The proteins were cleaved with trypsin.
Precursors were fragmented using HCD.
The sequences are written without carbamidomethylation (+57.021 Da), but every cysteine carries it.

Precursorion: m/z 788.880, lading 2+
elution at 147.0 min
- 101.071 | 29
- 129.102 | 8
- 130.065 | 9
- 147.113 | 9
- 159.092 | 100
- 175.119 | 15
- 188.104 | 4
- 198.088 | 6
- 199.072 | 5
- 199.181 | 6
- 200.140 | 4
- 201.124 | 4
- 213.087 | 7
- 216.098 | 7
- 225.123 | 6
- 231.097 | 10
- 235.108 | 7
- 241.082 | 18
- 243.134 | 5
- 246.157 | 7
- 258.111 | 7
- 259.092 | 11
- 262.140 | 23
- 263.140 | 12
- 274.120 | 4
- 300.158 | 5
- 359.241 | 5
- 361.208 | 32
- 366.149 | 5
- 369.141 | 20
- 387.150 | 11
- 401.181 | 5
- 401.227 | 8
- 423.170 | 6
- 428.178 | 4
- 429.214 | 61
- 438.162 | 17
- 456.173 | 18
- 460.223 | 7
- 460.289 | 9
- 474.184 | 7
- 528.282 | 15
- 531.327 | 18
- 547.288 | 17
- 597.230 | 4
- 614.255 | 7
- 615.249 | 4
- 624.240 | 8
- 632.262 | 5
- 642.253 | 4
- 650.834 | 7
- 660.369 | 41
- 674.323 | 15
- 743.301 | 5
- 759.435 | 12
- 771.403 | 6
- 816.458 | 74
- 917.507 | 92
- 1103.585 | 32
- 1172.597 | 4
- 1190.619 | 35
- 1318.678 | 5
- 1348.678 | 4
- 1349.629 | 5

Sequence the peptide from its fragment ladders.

Charge 2+ and m/z 788.880 put the neutral mass of the precursor at 1575.745 Da.

The y series is read from the C-terminus and starts from water plus a proton (19.018):
y1 175.119: +156.101 = R
y2 246.157: +71.038 = A
y3 359.241: +113.084 = L/I
y4 460.289: +101.048 = T
y5 531.327: +71.038 = A
y6 660.369: +129.042 = E
y7 759.435: +99.066 = V
y8 816.458: +57.023 = G
y9 917.507: +101.049 = T
y10 1103.585: +186.078 = W
y11 1190.619: +87.034 = S
y12 1318.678: +128.059 = Q
Gap between the last y ion and the whole peptide (MH+): 258.07 = maybe E + E

The b ladder begins at 1.007 (a proton) and is read from the N-terminus:
b2 259.092: +258.085 = maybe E + E
b3 387.150: +128.058 = Q
b4 474.184: +87.034 = S

What the steps support is [258.085 Da]QSWTGVEATLAR; they leave the rest open. Mass does not tell L from I, so L stands for either.

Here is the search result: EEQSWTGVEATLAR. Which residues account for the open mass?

258.085 = EE (calculated 258.085)
Peptide mass: 1575.753 Da (calculated).

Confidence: 0.90
Matched peaks: 159.09 = imm W; 917.51 = y9; 816.46 = y8; 660.37 = y6; 1190.62 = y11; 1103.59 = y10; 101.07 = imm Q; 369.14 = b3-H2O; 456.17 = b4-H2O; 241.08 = b2-H2O; 531.33 = y5; 175.12 = y1; 759.44 = y7; 259.09 = b2; 387.15 = b3; 231.10 = a2; 460.29 = y4; 246.16 = y2; 216.10 = int(QS); 474.18 = b4; 650.83 = y12-H2O++; 258.11 = int(EQ); 198.09 = int(QS-H2O); 300.16 = int(VEA); 1318.68 = y12; 359.24 = y3; 743.30 = b6-H2O; 642.25 = b5-H2O; 188.10 = int(QS-CO); 274.12 = int(SW)